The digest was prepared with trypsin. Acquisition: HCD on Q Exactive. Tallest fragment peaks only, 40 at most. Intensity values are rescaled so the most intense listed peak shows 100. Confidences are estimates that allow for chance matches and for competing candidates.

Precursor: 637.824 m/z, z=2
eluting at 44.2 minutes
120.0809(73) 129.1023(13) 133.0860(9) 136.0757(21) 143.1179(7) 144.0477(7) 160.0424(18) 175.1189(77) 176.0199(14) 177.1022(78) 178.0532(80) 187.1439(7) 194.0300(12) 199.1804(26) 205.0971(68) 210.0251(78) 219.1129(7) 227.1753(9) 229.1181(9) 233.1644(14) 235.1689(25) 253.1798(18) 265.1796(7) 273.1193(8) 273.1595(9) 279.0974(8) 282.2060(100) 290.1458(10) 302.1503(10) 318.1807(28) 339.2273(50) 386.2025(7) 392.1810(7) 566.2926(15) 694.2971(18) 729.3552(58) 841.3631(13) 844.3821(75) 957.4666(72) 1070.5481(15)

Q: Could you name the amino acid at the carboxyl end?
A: It is arginine (R).

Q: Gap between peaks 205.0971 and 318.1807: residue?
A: The match is leucine or isoleucine (L/I): gap 113.0836, residue mass 113.0841.

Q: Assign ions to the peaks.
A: 175.1189 y1 | 290.1458 y2 | 566.2926 y4 | 729.3552 y5 | 844.3821 y6 | 957.4666 y7 | 1070.5481 y8 | 205.0971 b2 | 318.1807 b3 | 273.1193 y2-NH3 | 386.2025 y3-NH3 | 177.1022 a2 | 199.1804 int. II-CO | 227.1753 int. II | 229.1181 int. ID | 279.0974 int. DY | 392.1810 int. IDY | 120.0809 imm. F | 136.0757 imm. Y

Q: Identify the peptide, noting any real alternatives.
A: {"GFIIDYYLDR": "confident, 99%"}

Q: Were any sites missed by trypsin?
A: No site was missed.

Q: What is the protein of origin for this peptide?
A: CUB domain-containing protein (BOX15_Mlig033186g2, A0A267H3Z2), residues 1752 to 1761 (shared; other genes: 7).